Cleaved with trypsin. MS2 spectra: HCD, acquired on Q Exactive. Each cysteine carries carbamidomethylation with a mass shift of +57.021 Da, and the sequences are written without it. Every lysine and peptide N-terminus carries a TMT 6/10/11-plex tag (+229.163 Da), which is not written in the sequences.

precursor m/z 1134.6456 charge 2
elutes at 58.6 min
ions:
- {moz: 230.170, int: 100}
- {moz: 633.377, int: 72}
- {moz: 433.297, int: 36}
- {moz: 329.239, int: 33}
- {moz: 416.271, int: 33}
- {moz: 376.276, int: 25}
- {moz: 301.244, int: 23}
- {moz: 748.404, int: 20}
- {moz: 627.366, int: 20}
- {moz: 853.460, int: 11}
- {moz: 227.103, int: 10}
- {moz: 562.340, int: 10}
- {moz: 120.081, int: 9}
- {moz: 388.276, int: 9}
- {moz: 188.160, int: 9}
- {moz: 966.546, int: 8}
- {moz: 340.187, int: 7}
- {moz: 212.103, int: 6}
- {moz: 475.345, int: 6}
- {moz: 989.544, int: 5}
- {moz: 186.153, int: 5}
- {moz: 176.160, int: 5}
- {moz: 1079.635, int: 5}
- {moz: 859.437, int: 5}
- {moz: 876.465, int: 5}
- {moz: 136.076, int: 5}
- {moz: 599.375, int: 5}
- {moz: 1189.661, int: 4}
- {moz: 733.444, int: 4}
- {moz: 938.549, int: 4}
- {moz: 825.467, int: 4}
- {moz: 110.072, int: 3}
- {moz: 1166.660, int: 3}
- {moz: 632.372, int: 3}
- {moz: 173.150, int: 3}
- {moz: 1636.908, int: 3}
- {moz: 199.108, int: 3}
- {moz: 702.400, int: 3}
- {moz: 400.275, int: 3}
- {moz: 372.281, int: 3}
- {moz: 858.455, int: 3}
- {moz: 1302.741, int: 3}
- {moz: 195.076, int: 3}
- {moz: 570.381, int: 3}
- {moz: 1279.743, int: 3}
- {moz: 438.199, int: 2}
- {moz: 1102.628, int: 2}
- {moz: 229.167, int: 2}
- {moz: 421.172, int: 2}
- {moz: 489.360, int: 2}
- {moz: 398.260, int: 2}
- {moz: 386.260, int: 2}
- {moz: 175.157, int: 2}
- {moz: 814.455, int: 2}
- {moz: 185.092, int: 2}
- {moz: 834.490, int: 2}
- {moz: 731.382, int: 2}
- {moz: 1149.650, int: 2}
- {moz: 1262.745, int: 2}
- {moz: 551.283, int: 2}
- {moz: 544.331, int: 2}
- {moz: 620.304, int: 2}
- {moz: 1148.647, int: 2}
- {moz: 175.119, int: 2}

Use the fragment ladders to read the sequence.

Precursor (2+) at m/z 1134.6456: neutral mass 2267.277 Da.

y ions read from the C-terminal end; the starting point is water plus a proton (19.018):
y1 376.276: +357.258 = K(+229.16)
y2 433.297: +57.021 = G
y3 562.340: +129.043 = E
y4 633.377: +71.037 = A
y5 748.404: +115.027 = a gap consistent with D
y6 876.465: +128.061 = Q
y7 989.544: +113.079 = L/I
y8 1102.628: +113.084 = L/I
y9 1189.661: +87.033 = S
y10 1302.741: +113.080 = L/I
Last y ion to whole peptide (MH+): 965.54 = an unassigned stretch

The b series is read from the N-terminus and starts from a proton (1.007):
b1 329.239: +328.232 = V with the terminal +229.16
b2 416.271: +87.032 = S
b4 627.366: +211.095 = perhaps N + P (order unknown)
b6 853.460: +226.094 = perhaps E + P (order unknown)
b7 966.546: +113.086 = L/I
b8 1079.635: +113.089 = L/I
b9 1166.660: +87.025 = S
b10 1279.743: +113.083 = L/I

Result: VS<211.095><226.094>LLSLLQ<115.027>AEGK, incomplete where a mass is shown. Read L as L or I.

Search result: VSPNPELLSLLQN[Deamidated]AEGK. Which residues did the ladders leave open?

PN weighs 211.096, for the gap of 211.095.
PE weighs 226.095, for the gap of 226.094.
N[Deamidated] weighs 115.027, for the gap of 115.027.
Whole peptide: calculated 2267.278 Da, measured 2267.277.

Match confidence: very strong
Assignments:
* 230.170 = tag ion
* 633.377 = y4
* 433.297 = y2
* 329.239 = b1
* 416.271 = b2
* 376.276 = y1
* 301.244 = a1
* 748.404 = y5
* 627.366 = b4
* 853.460 = b6
* 227.103 = int PE
* 562.340 = y3
* 388.276 = a2
* 966.546 = b7
* 340.187 = int PEL
* 212.103 = int PN
* 989.544 = y7
* 1079.635 = b8
* 859.437 = y6-NH3
* 876.465 = y6
* 599.375 = a4
* 1189.661 = y9
* 938.549 = a7
* 825.467 = a6
* 1166.660 = b9
* 199.108 = int PE-CO
* 858.455 = y6-H2O
* 1302.741 = y10
* 1279.743 = b10
* 438.199 = int PNPE
* 1102.628 = y8
* 398.260 = b2-H2O
* 185.092 = int SP
* 731.382 = y5-NH3
* 1149.650 = b9-H2O isotope
* 551.283 = int PNPEL
* 544.331 = y3-H2O
* 1148.647 = b9-H2O